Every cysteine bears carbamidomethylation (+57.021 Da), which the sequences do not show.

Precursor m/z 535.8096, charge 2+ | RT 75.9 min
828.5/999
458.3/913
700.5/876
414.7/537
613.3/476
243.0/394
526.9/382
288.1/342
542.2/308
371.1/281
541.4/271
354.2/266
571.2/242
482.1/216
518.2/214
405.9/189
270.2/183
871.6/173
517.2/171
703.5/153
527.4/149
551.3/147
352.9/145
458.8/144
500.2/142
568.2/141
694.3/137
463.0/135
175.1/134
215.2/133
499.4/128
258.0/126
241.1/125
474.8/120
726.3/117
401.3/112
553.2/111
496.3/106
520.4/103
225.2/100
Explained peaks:
175.1,y1
288.1,y2
401.3,y3
458.3,y4
571.2,y5
700.5,y6
828.5,y7
414.7,y7 2+
243.0,b2
371.1,b3
500.2,b4
613.3,b5
270.2,y2-H2O
225.2,b2-H2O
354.2,b3-NH3
482.1,b4-H2O
215.2,a2
526.9,precursor-H2O 2+
Best match: LEQELGLLR (0.99)
Chemical formula: C47H83N13O15
Calculated mass: 1069.6132 Da
Precursor mass error: -7.9 ppm
Intensity explained: 66%
Backbone bonds with an ion: 7 of 8
Protein match: CCR4-NOT transcription complex subunit 11 (AB1Y20_019460, A0AB34JSM8)
Protein positions: 188-196
Protein's organism: Prymnesium parvum
Measured neutral mass: 1069.605 Da

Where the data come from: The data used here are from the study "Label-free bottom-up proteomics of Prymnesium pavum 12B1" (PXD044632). The sample analysed here came from Prymnesium parvum. Recorded for this sample: strain: 12B1; material: lyophilized cell pellet; extract: tryptic peptides (urea/SDS lysate). The proteins had been digested by trypsin. Acquired on Orbitrap Fusion with CID. Fragment m/z values are accurate only to about 0.5.